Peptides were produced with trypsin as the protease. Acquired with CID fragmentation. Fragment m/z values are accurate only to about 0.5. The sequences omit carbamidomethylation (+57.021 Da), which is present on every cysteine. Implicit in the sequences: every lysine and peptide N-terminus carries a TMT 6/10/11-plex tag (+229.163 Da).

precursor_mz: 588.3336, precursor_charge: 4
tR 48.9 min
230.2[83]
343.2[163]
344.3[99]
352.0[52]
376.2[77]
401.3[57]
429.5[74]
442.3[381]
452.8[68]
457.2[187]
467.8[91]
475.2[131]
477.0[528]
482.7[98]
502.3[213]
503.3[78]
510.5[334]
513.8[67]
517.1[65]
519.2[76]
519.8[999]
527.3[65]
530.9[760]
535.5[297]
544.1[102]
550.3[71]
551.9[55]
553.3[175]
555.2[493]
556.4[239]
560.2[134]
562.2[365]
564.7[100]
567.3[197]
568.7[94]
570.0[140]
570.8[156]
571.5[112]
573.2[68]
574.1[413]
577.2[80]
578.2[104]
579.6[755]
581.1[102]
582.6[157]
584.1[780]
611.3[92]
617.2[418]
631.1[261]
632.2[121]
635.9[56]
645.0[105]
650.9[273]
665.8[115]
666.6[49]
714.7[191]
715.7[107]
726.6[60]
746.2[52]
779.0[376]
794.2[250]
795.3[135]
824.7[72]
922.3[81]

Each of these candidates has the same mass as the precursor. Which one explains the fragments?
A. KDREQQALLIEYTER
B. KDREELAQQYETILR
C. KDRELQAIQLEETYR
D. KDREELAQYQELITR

B fits best.

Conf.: 95%
Peaks accounted for:
mz,ion
401.3,y3 +ILR
502.3,y4 +T
631.1,y5 +E
794.2,y6 +Y
922.3,y7 +Q
824.7,y13^2
714.7,b8^2
477.0,b8^3
779.0,b9^2 +Q
519.8,b9^3
574.1,b10^3 +Y
617.2,b11^3 +E
452.8,y7-H2O^2
650.9,b7^2 or b12^3
584.1,precursor-H2O^4
503.3,y4 13C
632.2,y5 13C
795.3,y6 13C